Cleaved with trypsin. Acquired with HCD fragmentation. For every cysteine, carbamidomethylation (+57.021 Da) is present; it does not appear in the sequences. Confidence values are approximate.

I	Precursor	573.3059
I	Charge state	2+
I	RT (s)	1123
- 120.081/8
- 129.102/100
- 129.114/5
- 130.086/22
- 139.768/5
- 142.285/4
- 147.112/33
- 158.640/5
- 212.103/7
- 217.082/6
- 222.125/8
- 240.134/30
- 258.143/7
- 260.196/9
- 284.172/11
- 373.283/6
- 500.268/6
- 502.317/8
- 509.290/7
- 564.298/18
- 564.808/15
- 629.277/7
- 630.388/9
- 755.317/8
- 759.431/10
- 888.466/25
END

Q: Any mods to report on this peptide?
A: Modifications to report: none.

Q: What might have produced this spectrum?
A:
  EKEEQELLK [confident, 99%]

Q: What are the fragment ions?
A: {"129.102": "y1-18", "130.086": "y1-17", "147.112": "y1", "240.134": "b2-18", "258.143": "b2", "260.196": "y2", "373.283": "y3", "500.268": "y8-17^2", "502.317": "y4", "564.298": "parent-18^2", "630.388": "y5", "755.317": "b6-18", "759.431": "y6", "888.466": "y7"}

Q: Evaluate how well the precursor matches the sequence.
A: -0.3 ppm, based on a calculated m/z of 573.3061.

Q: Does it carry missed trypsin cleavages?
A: The count is 1, after K2.

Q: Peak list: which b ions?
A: b2.